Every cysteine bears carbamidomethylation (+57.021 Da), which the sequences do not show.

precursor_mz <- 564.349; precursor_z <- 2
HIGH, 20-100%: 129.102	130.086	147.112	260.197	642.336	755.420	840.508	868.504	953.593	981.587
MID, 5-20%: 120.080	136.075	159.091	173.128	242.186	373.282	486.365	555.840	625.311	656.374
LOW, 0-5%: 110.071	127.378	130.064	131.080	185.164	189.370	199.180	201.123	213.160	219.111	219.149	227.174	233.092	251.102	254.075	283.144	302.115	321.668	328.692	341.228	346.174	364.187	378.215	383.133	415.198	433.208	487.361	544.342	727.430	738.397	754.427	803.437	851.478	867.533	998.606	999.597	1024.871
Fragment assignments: 147.112 is y_1 +K, 260.197 is y_2 +L, 373.282 is y_3 +I, 486.365 is y_4 +L, 341.228 is b_3 +RAI, 642.336 is b_5 +WD, 321.668 is b_5^2, 755.420 is b_6 +L, 378.215 is b_6^2, 868.504 is b_7 +I, 981.587 is b_8 +L, 129.102 is y_1-18, 130.086 is y_1-17, 242.186 is y_2-18, 625.311 is b_5-17, 738.397 is b_6-17, 851.478 is b_7-17, 840.508 is a_7, 953.593 is a_8, 555.840 is prec-17^2, 199.180 is int. LI-28, 227.174 is int. LI, 302.115 is int. WD, 415.198 is int. IWD, 159.091 is Imm-W
Candidate: RAIWDLILK - fairly high
Mods: none; Formula: C54H90N14O12; Monoisotopic mass: 1126.6863 Da; Backbone bonds with an ion: 5 of 8; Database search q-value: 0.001; Protein: ATP-binding cassette sub-family A member 2 (ABCA2, Q9BZC7); Residues: 1159-1167; Species: Homo sapiens; Residues whose order the peaks leave open: R1-I3, W4-D5

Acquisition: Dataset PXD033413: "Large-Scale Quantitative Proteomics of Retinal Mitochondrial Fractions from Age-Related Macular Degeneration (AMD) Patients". The origin of the sample is Homo sapiens. Experimental condition: material: retinal pigment epithelium, organelle-enriched fraction; clinical group: early AMD (Minnesota Grading System stage 2). Protease for the digest: trypsin. The data come from Orbitrap Fusion Lumos.